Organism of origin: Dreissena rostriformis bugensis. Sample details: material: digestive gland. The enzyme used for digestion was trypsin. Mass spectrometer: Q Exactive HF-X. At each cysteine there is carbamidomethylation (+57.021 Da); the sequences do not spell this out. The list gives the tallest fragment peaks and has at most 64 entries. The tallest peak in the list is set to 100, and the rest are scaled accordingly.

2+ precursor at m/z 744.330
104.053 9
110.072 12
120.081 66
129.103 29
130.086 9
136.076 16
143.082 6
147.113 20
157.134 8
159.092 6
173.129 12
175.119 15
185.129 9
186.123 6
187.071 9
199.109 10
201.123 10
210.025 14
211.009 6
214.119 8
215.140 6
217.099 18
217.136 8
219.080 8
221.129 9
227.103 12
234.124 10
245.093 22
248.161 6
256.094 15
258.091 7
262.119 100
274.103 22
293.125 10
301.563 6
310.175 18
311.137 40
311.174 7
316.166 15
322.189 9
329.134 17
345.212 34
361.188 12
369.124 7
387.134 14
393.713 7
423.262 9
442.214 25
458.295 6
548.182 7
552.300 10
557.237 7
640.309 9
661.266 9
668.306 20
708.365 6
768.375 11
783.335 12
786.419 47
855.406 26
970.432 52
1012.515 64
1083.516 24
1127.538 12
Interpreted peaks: y1 147.113, y2 310.175, y3 423.262, y4 552.300, y6 768.375, y7 855.406, y8 970.432, y9 1083.516, b2 187.071, b3 274.103, y1-H2O 129.103, y1-NH3 130.086, b3-H2O 256.094, b4-H2O 387.134, M immonium 104.053, Y immonium 136.076
Sequence: EGSMLDSSEELYK
Confidence: 99%
Mods: none | Formula: C62H98N14O26S | Intensity explained: 27% | Bond coverage: 10 of 12 | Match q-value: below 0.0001 | Protein match: Dynein heavy chain, cytoplasmic (DPMN_093307, A0A9D4R1R3) | Observed mass: 1486.645 Da